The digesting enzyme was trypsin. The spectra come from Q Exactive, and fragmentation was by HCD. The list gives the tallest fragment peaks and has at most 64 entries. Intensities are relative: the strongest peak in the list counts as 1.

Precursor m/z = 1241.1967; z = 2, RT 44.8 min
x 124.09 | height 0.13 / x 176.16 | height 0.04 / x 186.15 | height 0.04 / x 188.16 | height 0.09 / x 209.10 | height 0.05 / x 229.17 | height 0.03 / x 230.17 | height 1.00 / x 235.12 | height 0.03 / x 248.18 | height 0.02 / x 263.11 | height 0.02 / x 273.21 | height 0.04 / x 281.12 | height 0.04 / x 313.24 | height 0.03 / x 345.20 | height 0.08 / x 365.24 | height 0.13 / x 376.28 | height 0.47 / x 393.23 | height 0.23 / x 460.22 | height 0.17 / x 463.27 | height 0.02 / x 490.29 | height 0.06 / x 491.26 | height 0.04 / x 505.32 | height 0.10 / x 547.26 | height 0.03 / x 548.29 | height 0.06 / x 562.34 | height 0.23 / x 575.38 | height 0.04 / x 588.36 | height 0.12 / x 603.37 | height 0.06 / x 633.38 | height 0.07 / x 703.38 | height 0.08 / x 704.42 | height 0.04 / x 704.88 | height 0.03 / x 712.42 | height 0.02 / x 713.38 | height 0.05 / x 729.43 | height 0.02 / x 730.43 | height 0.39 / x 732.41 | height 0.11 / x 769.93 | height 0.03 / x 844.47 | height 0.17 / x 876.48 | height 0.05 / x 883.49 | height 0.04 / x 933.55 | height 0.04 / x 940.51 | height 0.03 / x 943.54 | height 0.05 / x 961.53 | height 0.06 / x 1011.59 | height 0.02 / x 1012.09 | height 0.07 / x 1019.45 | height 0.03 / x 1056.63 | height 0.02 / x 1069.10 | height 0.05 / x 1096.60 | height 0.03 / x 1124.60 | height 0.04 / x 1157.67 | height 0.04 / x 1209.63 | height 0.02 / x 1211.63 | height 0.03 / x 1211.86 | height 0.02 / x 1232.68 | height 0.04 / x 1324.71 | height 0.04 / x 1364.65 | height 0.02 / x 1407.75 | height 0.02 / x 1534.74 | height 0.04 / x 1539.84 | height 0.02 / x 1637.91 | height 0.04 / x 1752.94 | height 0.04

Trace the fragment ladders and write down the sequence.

Given a precursor m/z of 1241.1967 and a charge of 2+, the neutral mass equals 2480.379 Da.

y series, read from the C-terminus, beginning at water plus a proton (19.018):
y1 376.28: +357.26 = K(+229.16)
y2 505.32: +129.04 = E
y3 562.34: +57.02 = G
y4 633.38: +71.04 = A
y5 730.43: +97.05 = P
y6 844.47: +114.04 = N
y7 943.54: +99.07 = V
y8 1056.63: +113.09 = L/I
y9 1157.67: +101.04 = T
From the final y ion to the whole peptide (MH+): 1323.72 = an unassigned stretch

In the b series, reading runs from the N-terminus and begins at a proton (1.007):
b1 345.20: +344.19 = D with the terminal +229.16
b2 460.22: +115.02 = D
b3 547.26: +87.04 = S
b5 961.53: +414.27 = possibly G + K(+229.16)
b6 1124.60: +163.07 = Y
b7 1211.63: +87.03 = S
b8 1324.71: +113.08 = L/I
b(n) 1637.91: +313.20 = an unassigned stretch

Result: (tmt)-DDS<414.27>YSLTLVNPAGEK(tmt), incomplete where a mass is shown. I and L are not distinguished.

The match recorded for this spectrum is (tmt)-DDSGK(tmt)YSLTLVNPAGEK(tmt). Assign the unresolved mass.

The gap of 414.27 is GK(tmt), calculated 414.279.
Whole peptide: calculated 2480.373 Da, measured 2480.379.

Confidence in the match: very strong, 99%
Peak labels: 230.17 = tag ion | 376.28 = y1 | 730.43 = y5 | 562.34 = y3 | 844.47 = y6 | 460.22 = b2 | 505.32 = y2 | 345.20 = b1 | 633.38 = y4 | 961.53 = b5 | 876.48 = b12 2+ | 943.54 = y7 | 713.38 = b9 2+ | 1069.10 = y16 2+ | 933.55 = a5 | 1324.71 = b8 | 1637.91 = b11 | 1124.60 = b6 | 1232.68 = prec-NH3 2+ | 1157.67 = y9 | 547.26 = b3 | 1096.60 = a6 | 769.93 = b10 2+ | 1211.63 = b7 | 1056.63 = y8 | 1011.59 = y15 2+ | 1407.75 = b9-H2O | 712.42 = y5-H2O